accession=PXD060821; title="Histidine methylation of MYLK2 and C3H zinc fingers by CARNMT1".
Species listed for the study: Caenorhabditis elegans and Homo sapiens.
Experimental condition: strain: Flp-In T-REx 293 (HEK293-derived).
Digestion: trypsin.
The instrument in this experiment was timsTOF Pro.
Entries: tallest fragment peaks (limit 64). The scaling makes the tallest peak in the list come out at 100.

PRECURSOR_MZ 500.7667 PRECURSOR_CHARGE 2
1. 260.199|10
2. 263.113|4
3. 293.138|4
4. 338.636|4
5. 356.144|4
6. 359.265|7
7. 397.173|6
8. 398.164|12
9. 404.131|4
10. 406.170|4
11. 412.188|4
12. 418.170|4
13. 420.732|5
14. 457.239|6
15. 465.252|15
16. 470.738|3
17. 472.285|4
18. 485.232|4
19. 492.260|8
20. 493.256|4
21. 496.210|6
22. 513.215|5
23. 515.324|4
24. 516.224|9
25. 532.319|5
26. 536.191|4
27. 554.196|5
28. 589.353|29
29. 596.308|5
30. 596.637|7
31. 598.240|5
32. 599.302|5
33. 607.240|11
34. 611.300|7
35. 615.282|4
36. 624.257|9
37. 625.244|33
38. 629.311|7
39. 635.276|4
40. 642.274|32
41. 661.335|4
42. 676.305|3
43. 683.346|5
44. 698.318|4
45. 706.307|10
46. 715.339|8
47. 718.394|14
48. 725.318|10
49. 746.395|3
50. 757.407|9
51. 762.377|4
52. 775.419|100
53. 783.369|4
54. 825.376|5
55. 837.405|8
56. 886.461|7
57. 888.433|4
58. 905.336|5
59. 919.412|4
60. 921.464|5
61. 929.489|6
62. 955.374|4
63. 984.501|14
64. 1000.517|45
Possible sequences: none found
Observed mass: 999.519 Da